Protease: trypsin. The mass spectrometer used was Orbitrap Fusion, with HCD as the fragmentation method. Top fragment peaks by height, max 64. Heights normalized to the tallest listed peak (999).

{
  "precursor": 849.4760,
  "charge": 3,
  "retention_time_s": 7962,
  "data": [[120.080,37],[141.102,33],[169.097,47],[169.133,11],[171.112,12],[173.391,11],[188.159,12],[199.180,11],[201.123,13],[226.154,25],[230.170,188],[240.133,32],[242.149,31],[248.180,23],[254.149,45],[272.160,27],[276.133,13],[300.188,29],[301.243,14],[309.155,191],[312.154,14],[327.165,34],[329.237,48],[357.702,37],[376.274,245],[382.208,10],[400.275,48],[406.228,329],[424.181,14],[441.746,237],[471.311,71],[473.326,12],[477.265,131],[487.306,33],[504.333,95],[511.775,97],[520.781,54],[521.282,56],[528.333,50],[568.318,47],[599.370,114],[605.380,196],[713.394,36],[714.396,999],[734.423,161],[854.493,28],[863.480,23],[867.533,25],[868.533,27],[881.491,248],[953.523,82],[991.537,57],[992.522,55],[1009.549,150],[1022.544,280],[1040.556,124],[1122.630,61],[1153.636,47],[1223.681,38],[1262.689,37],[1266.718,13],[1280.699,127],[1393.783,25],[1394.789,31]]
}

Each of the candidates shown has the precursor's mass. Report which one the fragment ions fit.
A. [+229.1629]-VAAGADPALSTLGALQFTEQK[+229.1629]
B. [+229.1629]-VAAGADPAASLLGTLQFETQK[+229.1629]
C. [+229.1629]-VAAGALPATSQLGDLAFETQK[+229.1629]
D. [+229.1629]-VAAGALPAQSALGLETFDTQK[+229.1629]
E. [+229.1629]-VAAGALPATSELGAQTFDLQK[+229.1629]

The answer is B, [+229.1629]-VAAGADPAASLLGTLQFETQK[+229.1629].

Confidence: 99%
Annotation:
* 120.080 = immonium F
* 141.102 = internal-PA-CO
* 169.097 = internal-PA
* 171.112 = internal-LG
* 201.123 = internal-SL
* 230.170 = whole tag
* 240.133 = internal-PAA
* 242.149 = internal-LQ
* 254.149 = internal-ASL-H2O
* 272.160 = internal-ASL
* 276.133 = internal-QF
* 301.243 = a1
* 327.165 = internal-PAAS
* 329.237 = b1
* 376.274 = y1
* 400.275 = b2
* 471.311 = b3
* 487.306 = y2-NH3
* 504.333 = y2
* 528.333 = b4
* 599.370 = b5
* 605.380 = y3
* 714.396 = b6
* 734.423 = y4
* 863.480 = y5-H2O
* 881.491 = y5
* 953.523 = b9
* 991.537 = y6-H2O
* 992.522 = y6-NH3
* 1009.549 = y6
* 1022.544 = b10-H2O
* 1040.556 = b10
* 1122.630 = y7
* 1153.636 = b11
* 1223.681 = y8
* 1262.689 = y9-H2O
* 1266.718 = b12
* 1280.699 = y9
* 1393.783 = y10
* 1394.789 = y10 iso1